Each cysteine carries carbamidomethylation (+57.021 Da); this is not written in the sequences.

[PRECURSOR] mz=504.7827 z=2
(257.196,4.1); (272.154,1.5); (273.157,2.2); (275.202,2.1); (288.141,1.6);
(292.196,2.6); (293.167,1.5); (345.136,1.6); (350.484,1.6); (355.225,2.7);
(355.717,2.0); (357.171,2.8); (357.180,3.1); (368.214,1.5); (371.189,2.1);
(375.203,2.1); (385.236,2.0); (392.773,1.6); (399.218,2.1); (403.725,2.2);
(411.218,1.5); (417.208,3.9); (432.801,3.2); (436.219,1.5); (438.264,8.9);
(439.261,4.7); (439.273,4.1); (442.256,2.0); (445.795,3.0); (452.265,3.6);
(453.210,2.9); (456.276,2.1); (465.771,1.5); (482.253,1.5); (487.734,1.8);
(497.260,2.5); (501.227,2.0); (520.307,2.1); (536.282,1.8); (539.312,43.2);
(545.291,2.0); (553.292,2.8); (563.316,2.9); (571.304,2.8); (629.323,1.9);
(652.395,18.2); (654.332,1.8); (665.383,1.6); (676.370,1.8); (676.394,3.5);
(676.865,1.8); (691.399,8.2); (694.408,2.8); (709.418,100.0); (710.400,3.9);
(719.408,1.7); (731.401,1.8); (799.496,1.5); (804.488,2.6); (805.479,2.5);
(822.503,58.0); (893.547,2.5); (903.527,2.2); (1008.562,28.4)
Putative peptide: DALGLTYKK
Match confidence: confident, 99%
Next best: nothing close
Monoisotopic mass: 1007.5651 Da
Cleavages seen: 7 of 8
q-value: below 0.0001
Stretches of unproven order: none
Fragment annotation: 275.202 [y2+], 438.264 [y3+], 539.312 [y4+], 652.395 [y5+], 709.418 [y6+], 822.503 [y7+], 893.547 [y8+], 357.180 [b4+], 571.304 [b6+], 257.196 [y2-H2O+], 691.399 [y6-H2O+], 804.488 [y7-H2O+], 805.479 [y7-NH3+], 553.292 [b6-H2O+], 272.154 [a3+], 1008.562 [p+]

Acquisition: For digestion, trypsin was used.